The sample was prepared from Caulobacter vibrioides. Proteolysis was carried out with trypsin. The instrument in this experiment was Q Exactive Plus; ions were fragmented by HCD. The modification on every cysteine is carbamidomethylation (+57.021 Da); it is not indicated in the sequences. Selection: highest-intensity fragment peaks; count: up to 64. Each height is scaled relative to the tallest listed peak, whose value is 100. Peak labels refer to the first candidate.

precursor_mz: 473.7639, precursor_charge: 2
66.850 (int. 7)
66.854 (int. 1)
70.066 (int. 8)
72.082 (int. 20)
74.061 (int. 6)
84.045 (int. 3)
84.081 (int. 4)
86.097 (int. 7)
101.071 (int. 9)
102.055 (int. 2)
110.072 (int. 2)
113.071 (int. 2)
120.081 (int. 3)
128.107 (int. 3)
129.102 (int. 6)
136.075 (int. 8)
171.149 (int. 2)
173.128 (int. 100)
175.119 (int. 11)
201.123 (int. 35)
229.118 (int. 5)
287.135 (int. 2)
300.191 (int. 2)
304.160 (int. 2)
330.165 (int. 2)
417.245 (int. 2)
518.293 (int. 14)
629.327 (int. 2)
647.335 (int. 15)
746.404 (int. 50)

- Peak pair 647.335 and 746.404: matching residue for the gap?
  Observed 99.069, residue mass 99.068, matched to valine (V).

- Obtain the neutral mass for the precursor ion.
  The expression (m/z − 1.00728) × 2 evaluates to 945.513 Da.

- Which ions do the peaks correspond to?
  175.12 [y1 +R]; 304.16 [y2 +E]; 417.25 [y3 +L]; 518.29 [y4 +T]; 647.34 [y5 +E]; 746.40 [y6 +V]; 201.12 [b2 +TV]; 300.19 [b3 +V]; 287.14 [y2-NH3]; 629.33 [y5-H2O]; 74.06 [a1]; 173.13 [a2]; 229.12 [internal VE]; 330.17 [internal VET]; 72.08 [immonium V]; 84.05 [immonium E-H2O]; 86.10 [immonium L/I]; 102.06 [immonium E]

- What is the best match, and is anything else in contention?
  TVVETLER (0.99)

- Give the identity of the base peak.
  Identity of m/z 173.128: a2 - the first 2 residues (TV), charge 1+, minus CO.

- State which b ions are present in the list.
  b2 and b3.